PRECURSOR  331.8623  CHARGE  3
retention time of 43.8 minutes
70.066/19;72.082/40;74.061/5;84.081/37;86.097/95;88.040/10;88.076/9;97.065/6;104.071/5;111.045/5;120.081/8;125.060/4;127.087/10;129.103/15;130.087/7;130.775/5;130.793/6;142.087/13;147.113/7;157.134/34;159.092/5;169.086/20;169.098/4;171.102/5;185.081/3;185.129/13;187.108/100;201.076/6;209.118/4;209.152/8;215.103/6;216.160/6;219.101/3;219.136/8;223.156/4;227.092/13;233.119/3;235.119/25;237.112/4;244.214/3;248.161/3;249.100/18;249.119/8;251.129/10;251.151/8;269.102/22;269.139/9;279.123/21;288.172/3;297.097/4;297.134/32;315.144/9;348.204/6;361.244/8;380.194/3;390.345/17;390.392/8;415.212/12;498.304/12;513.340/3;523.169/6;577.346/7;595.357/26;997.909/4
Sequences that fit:
1) DVLAPHLTK [99%]
Modified residues: none; Monoisotopic mass: 992.5655 Da; Error: -0.4 ppm; Share of listed intensity explained: 58%; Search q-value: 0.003; Species: Homo sapiens; Observed mass: 992.565 Da
Labelled peaks: y(1) (147.113) | y(1)^2+ (74.061) | y(2) (248.161) | y(3) (361.244) | y(4) (498.304) | y(5) (595.357) | b(2) (215.103) | y(1)-H2O (129.103) | y(1)-NH3 (130.087) | y(5)-H2O (577.346) | a(1) (88.040) | a(2) (187.108) | int. LA-CO (157.134) | int. AP (169.098) | int. LA (185.129) | int. HL-CO (223.156) | int. PH (235.119) | int. HL (251.151) | int. PHL (348.204) | P immonium (70.066) | V immonium (72.082) | K-NH3 immonium (84.081) | L/I immonium (86.097)

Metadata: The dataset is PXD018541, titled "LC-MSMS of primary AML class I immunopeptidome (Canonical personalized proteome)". Sample: Homo sapiens. The sample: material: leukemic blasts; clinical group: acute myeloid leukemia; extract: MHC class I peptides. The spectra come from peptides that were not subjected to protease digestion. Instrument of acquisition: Q Exactive HF.